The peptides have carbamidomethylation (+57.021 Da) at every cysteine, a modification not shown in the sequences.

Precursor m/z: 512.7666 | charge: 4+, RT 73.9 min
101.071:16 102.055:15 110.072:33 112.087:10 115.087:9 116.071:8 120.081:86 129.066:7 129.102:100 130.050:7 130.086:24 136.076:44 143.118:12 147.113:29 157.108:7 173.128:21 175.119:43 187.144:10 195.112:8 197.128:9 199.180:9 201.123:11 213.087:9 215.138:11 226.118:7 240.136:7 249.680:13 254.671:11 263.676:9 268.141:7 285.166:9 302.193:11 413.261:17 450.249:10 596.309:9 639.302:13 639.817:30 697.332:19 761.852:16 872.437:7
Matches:
1. RQKLEDSYRFQFFQR	high
Elemental formula: C93H138N28O25 | Explained intensity: 50% | Backbone bonds with an ion: 9 of 14 | Organism: Homo sapiens | Precursor neutral mass: 2047.037 Da | Residues the ladder does not order: R1-Q2, Y8-R9, F10-F12, F13-Q14
Peak assignments: imm F = 120.08, imm Y = 136.08, y(1) = 175.12, y(9)++ = 639.82, y(10)++ = 697.33, b(3) = 413.26, imm Q = 101.07, y(11)++ = 761.85, imm E = 102.06, b(4)-H2O++ = 254.67, y(3) = 450.25, imm R-NH3 = 112.09, b(4)++ = 263.68, y(8)++ = 596.31, b(2) = 285.17, y(1)-H2O = 157.11, y(6) = 872.44, b(2)-NH3 = 268.14

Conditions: Taxonomy: Homo sapiens. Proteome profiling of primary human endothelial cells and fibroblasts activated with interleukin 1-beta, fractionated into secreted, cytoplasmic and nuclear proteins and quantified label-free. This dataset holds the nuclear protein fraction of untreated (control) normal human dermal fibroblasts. Enzymatic digestion was performed using trypsin. Precursors were fragmented using HCD.